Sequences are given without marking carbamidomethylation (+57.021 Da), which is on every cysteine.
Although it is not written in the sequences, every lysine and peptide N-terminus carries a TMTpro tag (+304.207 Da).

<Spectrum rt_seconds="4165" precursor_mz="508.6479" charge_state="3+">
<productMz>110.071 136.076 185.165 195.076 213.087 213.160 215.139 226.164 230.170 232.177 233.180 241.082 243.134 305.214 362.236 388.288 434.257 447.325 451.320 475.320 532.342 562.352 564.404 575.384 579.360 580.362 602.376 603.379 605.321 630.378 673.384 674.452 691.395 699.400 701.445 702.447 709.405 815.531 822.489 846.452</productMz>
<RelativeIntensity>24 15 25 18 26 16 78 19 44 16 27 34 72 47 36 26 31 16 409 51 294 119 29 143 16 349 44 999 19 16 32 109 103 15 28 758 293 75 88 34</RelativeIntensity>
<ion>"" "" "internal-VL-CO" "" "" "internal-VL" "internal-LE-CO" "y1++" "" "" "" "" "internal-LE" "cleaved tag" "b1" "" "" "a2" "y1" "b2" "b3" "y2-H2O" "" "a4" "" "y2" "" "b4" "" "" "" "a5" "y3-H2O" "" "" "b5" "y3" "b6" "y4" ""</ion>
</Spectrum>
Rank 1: GLGAVLEEK
Conf.: 0.99
Modified residues: only the fixed ones; Chemical formula: C56[13C]14H120N12[15N]4O20; Calculated monoisotopic mass: 1522.9216 Da; Precursor error: +0.2 ppm; Intensity explained: 89%; From protein: Tripartite motif-containing protein 46 (Trim46, A0A0G2JXN2); Order taken from the database: none

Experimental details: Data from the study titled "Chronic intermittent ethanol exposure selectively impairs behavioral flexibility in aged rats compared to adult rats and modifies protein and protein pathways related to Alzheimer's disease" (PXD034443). The sample originates from Rattus norvegicus. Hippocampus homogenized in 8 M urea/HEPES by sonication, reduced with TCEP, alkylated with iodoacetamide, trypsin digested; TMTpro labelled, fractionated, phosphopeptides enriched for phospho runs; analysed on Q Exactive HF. Digest: trypsin. The instrument used was Q Exactive HF.